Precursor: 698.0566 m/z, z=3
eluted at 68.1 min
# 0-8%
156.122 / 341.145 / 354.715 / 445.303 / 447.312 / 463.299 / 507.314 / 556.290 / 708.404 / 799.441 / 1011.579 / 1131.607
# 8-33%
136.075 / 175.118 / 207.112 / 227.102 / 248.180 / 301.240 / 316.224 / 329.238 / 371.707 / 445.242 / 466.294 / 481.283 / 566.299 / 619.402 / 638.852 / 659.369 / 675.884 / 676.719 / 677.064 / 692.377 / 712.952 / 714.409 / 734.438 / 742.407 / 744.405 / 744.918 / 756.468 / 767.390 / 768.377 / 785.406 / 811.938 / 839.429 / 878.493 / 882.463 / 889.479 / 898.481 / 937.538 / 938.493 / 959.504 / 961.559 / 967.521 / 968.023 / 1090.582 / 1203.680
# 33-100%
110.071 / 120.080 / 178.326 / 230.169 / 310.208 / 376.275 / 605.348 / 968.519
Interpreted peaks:
175.118 → y1 +R
619.402 → y3 +K[+229.1629]S
310.208 → y3 2+
734.438 → y4 +D
961.559 → y6 +NL
481.283 → y6 2+
1203.680 → y8 +LE
675.884 → y9 2+ +F
744.405 → y10 2+ +H
882.463 → y12 2+ +FE
329.238 → b1 +[+229.1629]-V
605.348 → b3 +FE
742.407 → b4 +H
371.707 → b4 2+
889.479 → b5 +F
445.242 → b5 2+
1131.607 → b7 +LE
566.299 → b7 2+
301.240 → a1
714.409 → a4
692.377 → precursor-NH3 3+
110.071 → H immonium
120.080 → F immonium
230.169 → intact tag
ID: [+229.1629]-VFEHFLENLDK[+229.1629]SR
Chance of being right: 99%
PTMs: a TMT 6/10/11-plex tag on the N-terminus and a TMT 6/10/11-plex tag on K11 | Elemental formula: C90[13C]8H152N22[15N]2O26 | Calculated mass: 2091.1519 Da | Error: -1.9 ppm | Matched intensity: 48% | Bonds covered: 8 of 12 | Observed mass: 2091.148 Da | Order not shown by the fragments: F2-E3, L6-E7, N8-L9, K11-S12

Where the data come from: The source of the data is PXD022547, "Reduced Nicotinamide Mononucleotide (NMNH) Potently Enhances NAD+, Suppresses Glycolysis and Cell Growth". organism=Homo sapiens. Sample conditions: material: cultured cells. The enzyme used for digestion was trypsin. Note that the data were acquired on Orbitrap Fusion Lumos with HCD fragmentation.